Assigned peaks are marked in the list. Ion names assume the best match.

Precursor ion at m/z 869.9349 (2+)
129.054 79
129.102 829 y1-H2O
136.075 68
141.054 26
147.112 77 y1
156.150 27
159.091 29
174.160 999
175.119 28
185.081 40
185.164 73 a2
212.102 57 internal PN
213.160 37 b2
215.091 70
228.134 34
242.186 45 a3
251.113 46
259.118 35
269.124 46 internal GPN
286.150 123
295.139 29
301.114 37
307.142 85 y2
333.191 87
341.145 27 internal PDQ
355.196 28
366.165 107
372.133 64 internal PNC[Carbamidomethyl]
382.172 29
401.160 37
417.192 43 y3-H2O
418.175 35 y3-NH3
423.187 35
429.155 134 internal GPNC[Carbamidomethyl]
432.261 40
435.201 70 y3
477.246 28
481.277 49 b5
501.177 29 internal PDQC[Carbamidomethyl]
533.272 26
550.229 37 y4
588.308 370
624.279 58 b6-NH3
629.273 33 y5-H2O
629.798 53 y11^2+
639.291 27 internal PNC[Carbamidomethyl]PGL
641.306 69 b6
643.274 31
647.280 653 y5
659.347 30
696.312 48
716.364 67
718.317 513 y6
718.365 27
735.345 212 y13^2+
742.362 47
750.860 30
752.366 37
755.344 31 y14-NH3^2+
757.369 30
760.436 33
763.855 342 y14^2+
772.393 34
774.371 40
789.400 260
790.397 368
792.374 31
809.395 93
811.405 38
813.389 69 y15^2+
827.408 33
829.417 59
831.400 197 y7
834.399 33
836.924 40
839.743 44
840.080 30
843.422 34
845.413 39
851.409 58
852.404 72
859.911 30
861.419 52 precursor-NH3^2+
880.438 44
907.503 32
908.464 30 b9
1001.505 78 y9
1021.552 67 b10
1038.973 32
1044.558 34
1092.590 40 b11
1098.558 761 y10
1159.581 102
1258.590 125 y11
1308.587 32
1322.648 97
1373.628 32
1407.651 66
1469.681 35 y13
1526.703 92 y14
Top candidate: LVGPNC[Carbamidomethyl]PGLIAPDQC[Carbamidomethyl]K
Probability: 99%
Elemental formula: C74H123N21O23S2
Calculated monoisotopic mass: 1737.8542 Da
Error: +0.6 ppm
Intensity explained: 53%
Bond coverage: 13 of 15
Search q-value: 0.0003
Source protein: Succinate--CoA ligase [ADP-forming] subunit alpha, mitochondrial (LSC1, Q5A8X6)
Protein positions: 142-157
Species: Candida albicans

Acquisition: The analysed material came from Candida albicans. Sample conditions: strain: SC5314; material: biofilm-derived extracellular vesicles; medium: RPMI 1640 with HEPES; time: 48 h biofilm growth. Enzyme: trypsin. Data acquired on Q Exactive HF.